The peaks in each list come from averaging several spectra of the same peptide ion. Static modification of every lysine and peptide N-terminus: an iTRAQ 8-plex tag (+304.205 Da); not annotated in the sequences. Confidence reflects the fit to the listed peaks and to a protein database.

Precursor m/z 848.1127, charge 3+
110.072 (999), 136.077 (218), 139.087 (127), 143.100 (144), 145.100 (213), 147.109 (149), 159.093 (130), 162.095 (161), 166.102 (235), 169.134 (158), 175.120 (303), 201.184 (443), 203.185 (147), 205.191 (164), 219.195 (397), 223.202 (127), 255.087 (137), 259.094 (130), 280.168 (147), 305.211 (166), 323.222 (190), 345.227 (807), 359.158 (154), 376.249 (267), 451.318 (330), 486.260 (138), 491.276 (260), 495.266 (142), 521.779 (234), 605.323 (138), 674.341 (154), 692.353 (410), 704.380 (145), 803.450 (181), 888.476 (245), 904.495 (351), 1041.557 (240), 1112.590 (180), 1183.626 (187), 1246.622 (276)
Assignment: ADNSPVTAADIAAHTVIMDGLR (confident)
Molecular formula: C101[13C]7H180N31[15N]O36S; Explained intensity: 56%
Peak identities: 110.072 [imm. H]; 345.227 [y3]; 692.353 [b4]; 904.495 [y8]; 175.120 [y1]; 1246.622 [b10]; 376.249 [b1]; 491.276 [b2]; 888.476 [b6]; 1041.557 [y9]; 1183.626 [y11]; 803.450 [y7]; 1112.590 [y10]; 305.211 [whole tag]; 359.158 [TAAD internal]; 674.341 [b4-H2O]; 704.380 [y6]; 605.323 [b3]

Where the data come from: Sampled organism(s): Escherichia coli. Fragmentation by HCD.